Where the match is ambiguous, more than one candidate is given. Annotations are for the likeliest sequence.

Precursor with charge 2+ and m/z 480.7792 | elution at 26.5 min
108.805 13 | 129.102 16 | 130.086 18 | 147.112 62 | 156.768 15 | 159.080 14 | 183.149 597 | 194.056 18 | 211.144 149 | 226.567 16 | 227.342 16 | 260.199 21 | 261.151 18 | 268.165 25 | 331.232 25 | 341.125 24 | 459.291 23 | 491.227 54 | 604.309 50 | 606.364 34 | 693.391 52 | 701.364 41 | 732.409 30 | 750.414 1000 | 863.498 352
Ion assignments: y1-18 = 129.102; y1-17 = 130.086; y1 = 147.112; a2 = 183.149; b2 = 211.144; y2 = 260.199; b3 = 268.165; y3 = 331.232; y4 = 459.291; y5 = 606.364; y6 = 693.391; b7 = 701.364; y7-18 = 732.409; y7 = 750.414; y8 = 863.498
Sequence: PIGSFQAIK
Assignment confidence: 99%
Other contenders: none
Modified residues: none
Elemental formula: C45H73N11O12
Error: -0.2 ppm
Backbone bonds with an ion: 8 of 8
Organism: Ferrimicrobium acidiphilum

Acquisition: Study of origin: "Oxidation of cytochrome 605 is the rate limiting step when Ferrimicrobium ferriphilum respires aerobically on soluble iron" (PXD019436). The sample material stems from Ferrimicrobium acidiphilum DSM 19497. Cleavage enzyme: trypsin. MS/MS on Orbitrap Fusion, fragmentation by HCD.